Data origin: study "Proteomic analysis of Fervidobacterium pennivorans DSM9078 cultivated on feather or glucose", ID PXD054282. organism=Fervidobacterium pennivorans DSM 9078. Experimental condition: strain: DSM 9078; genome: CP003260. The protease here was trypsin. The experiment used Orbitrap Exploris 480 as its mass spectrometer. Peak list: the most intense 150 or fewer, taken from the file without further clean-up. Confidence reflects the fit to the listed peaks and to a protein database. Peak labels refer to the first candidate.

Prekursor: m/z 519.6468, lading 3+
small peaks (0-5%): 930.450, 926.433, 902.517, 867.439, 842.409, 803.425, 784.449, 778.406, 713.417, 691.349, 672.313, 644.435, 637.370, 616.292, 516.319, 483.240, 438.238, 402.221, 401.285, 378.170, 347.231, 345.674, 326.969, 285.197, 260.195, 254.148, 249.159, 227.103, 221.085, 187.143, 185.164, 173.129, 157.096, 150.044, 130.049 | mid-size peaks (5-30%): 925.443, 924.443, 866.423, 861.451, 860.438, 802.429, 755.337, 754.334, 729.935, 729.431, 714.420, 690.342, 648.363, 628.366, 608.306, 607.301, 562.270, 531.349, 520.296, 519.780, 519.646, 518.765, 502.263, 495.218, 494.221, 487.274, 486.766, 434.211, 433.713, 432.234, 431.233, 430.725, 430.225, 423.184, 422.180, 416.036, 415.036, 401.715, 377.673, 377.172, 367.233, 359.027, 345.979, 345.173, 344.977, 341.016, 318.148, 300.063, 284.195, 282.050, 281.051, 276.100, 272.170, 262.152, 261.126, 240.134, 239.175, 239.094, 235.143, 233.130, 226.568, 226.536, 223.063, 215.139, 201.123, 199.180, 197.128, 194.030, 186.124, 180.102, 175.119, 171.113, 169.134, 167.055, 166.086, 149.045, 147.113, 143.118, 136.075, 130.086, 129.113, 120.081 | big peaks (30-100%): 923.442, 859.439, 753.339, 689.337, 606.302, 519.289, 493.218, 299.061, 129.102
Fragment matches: 129.102 = a_2; 130.086 = y_1-NH3; 147.113 = y_1; 157.096 = b_2; 201.123 = y_4-NH3(2+); 260.195 = y_2; 347.231 = y_3; 519.646 = prec(3+); 531.349 = y_5; 628.366 = y_11-NH3(2+); 644.435 = y_6; 729.431 = y_13(2+); 729.935 = y_13(2+) 13C; 784.449 = b_7; 902.517 = y_8
ID: VGKELKEEILASLK
Estimated probability: 0.90
Elemental formula: C70H125N17O22 | Theoretical neutral mass: 1555.9185 Da | Matched intensity: 9% | Bond coverage: 9 of 13 | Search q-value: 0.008 | Protein: CRISPR system Cms protein Csm4 (Ferpe_1551, H9UDM5) | Residues: 182-195 | Organism: Fervidobacterium pennivorans | Precursor neutral mass: 1555.919 Da